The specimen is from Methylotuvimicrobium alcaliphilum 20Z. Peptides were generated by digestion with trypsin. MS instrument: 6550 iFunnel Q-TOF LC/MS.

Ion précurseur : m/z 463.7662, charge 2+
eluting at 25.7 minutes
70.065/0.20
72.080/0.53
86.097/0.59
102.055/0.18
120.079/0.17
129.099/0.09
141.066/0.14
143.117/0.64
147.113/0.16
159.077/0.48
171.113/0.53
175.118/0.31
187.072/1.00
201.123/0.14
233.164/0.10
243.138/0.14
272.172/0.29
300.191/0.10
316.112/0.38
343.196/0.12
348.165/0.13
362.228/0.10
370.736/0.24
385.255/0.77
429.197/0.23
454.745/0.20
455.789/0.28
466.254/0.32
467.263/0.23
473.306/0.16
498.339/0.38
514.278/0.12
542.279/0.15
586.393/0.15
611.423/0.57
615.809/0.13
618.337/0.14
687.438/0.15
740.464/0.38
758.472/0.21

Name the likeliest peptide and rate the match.
GEELLPLR
Certainty: secure
Not ruled out: -

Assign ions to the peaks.
70.065 → imm. P
86.097 → imm. L/I
102.055 → imm. E
159.077 → a2
175.118 → y1
187.072 → b2
316.112 → b3
370.736 → y6^2+
385.255 → y3
429.197 → b4
498.339 → y4
542.279 → b5
611.423 → y5
740.464 → y6

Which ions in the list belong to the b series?
b2, b3, b4 and b5.